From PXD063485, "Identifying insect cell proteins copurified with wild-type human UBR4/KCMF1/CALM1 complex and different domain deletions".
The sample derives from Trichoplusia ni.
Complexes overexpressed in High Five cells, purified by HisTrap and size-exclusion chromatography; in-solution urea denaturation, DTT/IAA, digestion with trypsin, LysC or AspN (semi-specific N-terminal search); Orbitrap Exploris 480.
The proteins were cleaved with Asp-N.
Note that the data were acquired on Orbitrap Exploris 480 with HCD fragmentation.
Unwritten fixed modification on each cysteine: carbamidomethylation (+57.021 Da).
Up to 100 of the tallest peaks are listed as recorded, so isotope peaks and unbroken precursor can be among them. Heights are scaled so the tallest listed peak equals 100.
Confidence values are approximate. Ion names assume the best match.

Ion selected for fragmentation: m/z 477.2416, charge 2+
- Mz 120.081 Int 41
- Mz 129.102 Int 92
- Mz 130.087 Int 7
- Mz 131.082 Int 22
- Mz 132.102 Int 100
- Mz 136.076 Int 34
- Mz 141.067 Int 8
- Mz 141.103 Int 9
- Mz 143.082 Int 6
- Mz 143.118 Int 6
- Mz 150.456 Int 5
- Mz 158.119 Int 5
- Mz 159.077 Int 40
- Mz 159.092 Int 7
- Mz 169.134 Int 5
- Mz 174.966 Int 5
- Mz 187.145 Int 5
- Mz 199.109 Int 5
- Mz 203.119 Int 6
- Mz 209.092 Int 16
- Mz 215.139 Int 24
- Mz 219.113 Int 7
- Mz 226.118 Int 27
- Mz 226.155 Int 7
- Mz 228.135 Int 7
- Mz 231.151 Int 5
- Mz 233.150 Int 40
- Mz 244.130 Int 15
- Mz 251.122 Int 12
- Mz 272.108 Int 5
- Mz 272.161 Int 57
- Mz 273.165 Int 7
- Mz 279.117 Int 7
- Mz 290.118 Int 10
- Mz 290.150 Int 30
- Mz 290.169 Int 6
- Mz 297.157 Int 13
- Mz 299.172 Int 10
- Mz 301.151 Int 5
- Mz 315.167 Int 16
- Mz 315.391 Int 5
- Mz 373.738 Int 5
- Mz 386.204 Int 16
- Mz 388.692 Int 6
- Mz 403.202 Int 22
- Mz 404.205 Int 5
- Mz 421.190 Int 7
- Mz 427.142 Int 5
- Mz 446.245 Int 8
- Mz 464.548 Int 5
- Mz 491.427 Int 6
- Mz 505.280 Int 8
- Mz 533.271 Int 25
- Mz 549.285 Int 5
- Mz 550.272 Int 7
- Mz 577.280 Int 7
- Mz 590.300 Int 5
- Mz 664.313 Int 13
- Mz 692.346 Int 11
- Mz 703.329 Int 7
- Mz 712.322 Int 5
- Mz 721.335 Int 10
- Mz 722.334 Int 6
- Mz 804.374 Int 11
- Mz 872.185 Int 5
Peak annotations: 132.102 = y1 +L | 233.150 = y2 +T | 290.169 = y3 +G | 244.130 = b2 +DK | 315.167 = b3 +A | 386.204 = b4 +A | 533.271 = b5 +F | 664.313 = b6 +M | 721.335 = b7 +G | 215.139 = y2-H2O | 272.161 = y3-H2O | 403.202 = y4-H2O | 550.272 = y5-H2O | 692.346 = y7-H2O | 226.118 = b2-H2O | 297.157 = b3-H2O | 703.329 = b7-H2O | 804.374 = b8-H2O | 505.280 = a5 | 131.082 = int. GT-CO | 141.067 = int. GT-H2O | 143.082 = int. AA | 159.077 = int. GT | 219.113 = int. AF | 251.122 = int. FM-CO | 272.108 = int. MGT-H2O | 279.117 = int. FM | 290.118 = int. MGT | 290.150 = int. AAF | 421.190 = int. AAFM | 120.081 = imm F | 273.165 = y3-H2O iso1 | 404.205 = y4-H2O iso1 | 722.334 = b7 iso1
Plausible peptides:
1) DKAAFMGTL (very strong, 99%)
Formula: C42H68N10O13S; Monoisotopic mass: 952.4688 Da; Error: -0.2 ppm; From protein: 60S ribosomal protein L3 (LOC113506956, A0A7E5WYP5); Position in protein: 384-392; Species: Trichoplusia ni; Precursor neutral mass: 952.469 Da; Specificity: one end was not made by the enzyme